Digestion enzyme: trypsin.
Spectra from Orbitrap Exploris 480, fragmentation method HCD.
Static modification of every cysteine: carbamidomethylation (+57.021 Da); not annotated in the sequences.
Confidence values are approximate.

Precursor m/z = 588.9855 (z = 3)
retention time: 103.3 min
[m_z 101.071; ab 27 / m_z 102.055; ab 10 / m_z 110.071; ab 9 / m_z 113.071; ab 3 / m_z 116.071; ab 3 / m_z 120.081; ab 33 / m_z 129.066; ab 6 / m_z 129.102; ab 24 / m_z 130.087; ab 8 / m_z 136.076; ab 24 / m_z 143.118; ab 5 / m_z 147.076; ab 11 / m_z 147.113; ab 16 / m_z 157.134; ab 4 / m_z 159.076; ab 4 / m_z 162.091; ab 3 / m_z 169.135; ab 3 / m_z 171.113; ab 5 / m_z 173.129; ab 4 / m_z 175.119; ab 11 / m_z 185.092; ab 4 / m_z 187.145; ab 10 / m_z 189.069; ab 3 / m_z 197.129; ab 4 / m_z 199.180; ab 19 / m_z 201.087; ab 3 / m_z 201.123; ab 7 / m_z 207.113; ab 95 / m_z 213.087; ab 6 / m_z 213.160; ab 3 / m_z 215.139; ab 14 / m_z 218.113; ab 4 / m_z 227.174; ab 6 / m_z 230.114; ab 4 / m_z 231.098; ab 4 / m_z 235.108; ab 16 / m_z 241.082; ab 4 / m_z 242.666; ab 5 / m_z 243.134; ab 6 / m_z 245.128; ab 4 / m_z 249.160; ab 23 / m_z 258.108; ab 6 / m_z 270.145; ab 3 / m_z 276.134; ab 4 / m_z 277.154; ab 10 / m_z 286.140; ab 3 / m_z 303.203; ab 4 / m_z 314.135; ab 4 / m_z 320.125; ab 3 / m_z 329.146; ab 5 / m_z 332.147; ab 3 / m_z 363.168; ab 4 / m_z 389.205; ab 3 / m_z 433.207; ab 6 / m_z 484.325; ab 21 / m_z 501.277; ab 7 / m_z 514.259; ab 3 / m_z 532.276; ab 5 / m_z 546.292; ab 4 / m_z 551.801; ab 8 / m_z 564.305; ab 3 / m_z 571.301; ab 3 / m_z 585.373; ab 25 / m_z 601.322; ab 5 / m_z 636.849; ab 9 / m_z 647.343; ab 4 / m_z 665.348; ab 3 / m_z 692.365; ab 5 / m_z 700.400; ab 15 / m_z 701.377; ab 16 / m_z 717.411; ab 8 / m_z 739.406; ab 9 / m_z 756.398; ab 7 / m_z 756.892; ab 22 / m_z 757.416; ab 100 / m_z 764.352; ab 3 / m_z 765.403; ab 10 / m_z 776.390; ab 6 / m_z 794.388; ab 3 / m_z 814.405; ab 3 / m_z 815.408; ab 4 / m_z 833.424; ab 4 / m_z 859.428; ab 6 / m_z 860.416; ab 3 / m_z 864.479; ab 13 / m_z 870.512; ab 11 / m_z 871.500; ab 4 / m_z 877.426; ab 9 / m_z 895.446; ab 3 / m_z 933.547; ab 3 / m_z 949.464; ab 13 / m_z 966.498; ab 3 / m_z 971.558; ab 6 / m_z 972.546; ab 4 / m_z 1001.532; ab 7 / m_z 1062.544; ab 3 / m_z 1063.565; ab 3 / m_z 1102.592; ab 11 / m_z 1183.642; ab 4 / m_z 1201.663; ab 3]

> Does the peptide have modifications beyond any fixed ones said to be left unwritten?
Nope.

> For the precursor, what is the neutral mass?
First m/z − 1.00728, then × 3: 1763.935 Da.

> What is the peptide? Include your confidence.
IYSSITETIGDTPLVR
Confidence in the match: firm
Close rivals: none found

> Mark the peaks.
immonium E 102.06, immonium Y 136.08, y1 175.12, y4^2+ 242.67, a2 249.16, b2 277.15, internal-IGD 286.14, internal-DTP 314.14, internal-TET 332.15, internal-SSIT 389.21, b4-H2O 433.21, y4 484.33, b5-H2O 546.29, b5 564.31, y5 585.37, y11^2+ 601.32, b6-H2O 647.34, b6 665.35, y13-H2O^2+ 692.37, y6 700.40, y13^2+ 701.38, y7-H2O 739.41, y7 757.42, b7-H2O 776.39, b7 794.39, y8 870.51, b8-H2O 877.43, b8 895.45, y9 971.56, y11-H2O 1183.64, y11 1201.66
Looks chimeric with: SFQEAVTHFETLAGVK/3 at m/z 588.63, with y1 147.11, b2 235.11, y3 303.20, b3 363.17, y7 717.41, y8 864.48, y10 1102.59